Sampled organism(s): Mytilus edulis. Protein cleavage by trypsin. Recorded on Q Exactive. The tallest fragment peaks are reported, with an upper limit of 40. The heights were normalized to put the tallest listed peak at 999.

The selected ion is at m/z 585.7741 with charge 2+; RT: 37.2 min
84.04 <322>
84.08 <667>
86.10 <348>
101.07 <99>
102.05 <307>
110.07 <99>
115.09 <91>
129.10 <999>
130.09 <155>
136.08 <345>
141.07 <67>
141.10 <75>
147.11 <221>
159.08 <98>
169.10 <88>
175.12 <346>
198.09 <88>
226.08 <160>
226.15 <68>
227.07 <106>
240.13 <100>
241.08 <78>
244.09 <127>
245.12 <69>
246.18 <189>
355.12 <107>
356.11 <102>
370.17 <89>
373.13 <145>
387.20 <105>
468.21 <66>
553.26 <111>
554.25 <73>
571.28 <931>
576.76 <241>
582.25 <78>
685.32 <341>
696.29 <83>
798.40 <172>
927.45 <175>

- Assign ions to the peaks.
  175.12 [y(1) +R], 387.20 [y(3) +PD], 571.28 [y(5) +PS], 685.32 [y(6) +N], 798.40 [y(7) +L], 927.45 [y(8) +E], 244.09 [b(2) +QD], 373.13 [b(3) +E], 370.17 [y(3)-NH3], 554.25 [y(5)-NH3], 226.08 [b(2)-H2O], 227.07 [b(2)-NH3], 355.12 [b(3)-H2O], 356.11 [b(3)-NH3], 468.21 [b(4)-H2O], 582.25 [b(5)-H2O], 101.07 [a(1)], 576.76 [precursor-H2O++], 84.04 [imm(E-H2O)], 86.10 [imm(L/I)], 102.05 [imm(E)]

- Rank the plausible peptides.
  QDELNPSPDR
Probability correct: 99%
Other candidates: nothing close

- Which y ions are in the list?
  y1, y3, y5, y6, y7 and y8.

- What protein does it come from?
  Hepatocyte growth factor receptor (MEDL_10144, A0A8S3QNN8), residues 324 to 333 (not unique: other genes encoding it, 1).

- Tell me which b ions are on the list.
  b2 and b3.